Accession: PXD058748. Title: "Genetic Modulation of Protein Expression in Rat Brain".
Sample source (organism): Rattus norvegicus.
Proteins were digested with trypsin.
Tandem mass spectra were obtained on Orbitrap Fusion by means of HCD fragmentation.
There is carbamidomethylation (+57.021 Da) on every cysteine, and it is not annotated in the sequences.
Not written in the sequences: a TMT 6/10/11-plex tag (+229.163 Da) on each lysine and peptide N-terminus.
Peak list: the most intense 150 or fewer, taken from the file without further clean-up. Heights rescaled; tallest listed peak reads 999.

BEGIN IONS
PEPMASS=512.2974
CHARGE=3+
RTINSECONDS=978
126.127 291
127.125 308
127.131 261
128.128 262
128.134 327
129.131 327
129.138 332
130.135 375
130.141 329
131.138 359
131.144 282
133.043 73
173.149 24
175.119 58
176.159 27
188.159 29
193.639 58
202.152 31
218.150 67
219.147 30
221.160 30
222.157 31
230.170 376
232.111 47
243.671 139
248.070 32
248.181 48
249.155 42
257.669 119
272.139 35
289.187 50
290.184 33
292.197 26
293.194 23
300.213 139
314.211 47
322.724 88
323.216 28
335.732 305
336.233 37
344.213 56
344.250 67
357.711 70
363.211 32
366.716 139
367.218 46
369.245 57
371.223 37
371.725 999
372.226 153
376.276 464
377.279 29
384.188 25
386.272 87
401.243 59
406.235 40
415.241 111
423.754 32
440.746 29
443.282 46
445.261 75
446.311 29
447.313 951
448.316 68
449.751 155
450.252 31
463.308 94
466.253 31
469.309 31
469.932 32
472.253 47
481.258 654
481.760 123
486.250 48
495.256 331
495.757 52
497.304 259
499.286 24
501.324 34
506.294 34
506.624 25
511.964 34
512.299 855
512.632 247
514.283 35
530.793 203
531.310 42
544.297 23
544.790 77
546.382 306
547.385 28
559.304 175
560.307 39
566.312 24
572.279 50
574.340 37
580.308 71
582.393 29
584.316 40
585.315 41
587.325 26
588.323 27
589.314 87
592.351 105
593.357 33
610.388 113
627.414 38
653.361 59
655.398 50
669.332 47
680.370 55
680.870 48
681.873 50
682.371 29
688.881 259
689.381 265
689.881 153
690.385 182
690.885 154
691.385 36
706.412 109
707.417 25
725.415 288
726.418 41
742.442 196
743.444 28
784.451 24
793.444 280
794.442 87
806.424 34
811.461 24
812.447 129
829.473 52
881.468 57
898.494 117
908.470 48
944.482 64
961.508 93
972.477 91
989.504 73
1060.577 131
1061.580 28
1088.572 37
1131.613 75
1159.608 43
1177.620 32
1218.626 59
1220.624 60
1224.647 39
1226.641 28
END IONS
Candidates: {"RQLDSCVAK": 0.99}
Elemental formula: C59[13C]8H117N17[15N]2O19S
Theoretical neutral mass: 1533.8703 Da
Precursor error: +0.1 ppm
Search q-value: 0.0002
Precursor neutral mass: 1533.870 Da
Interpreted peaks:
ion	m/z
b4(2+)	371.725
y2	447.313
precursor(3+)	512.299
y1	376.276
intact tag	230.170
reporter	130.135
reporter	131.138
reporter	129.138
b6(2+)	495.256
reporter	130.141
reporter	128.134
reporter	129.131
reporter	127.125
y3	546.382
reporter	126.127
b4-17	725.415
reporter	131.144
y5	793.444
y4-17	689.381
reporter	128.128
reporter	127.131
b2-17	497.304
precursor(3+)+i	512.632
b4	742.442
y4-17+i	690.385
b4(2+)+i	372.226
a7	1060.577
b5-17	812.447
b2(2+)	257.669
b3-17	610.388
b5(2+)	415.241
y4	706.412
a6	961.508
b6-17	972.477
b1	386.272
y5+i	794.442
b7(2+)	544.790
y8-18	1131.613
immonium C(cam)	133.043
b6	989.504
b8(2+)	580.308
y2+i	448.316
b1(2+)	193.639
b6(2+)+i	495.757
b5	829.473
y6	908.470
b6-18(2+)	486.250
b3(2+)	314.211
b8	1159.608
b2-17(2+)	249.155
b4-17+i	726.418
b5-18(2+)	406.235
b3	627.414
b7	1088.572
y4-17+2i	691.385
precursor-18(3+)	506.294
internal SC	248.070
b4-17(2+)	363.211
y1+i	377.279
y3+i	547.385
b4+i	743.444
a7+i	1061.580
y4+i	707.417
precursor-18(3+)+i	506.624
b5-18	811.461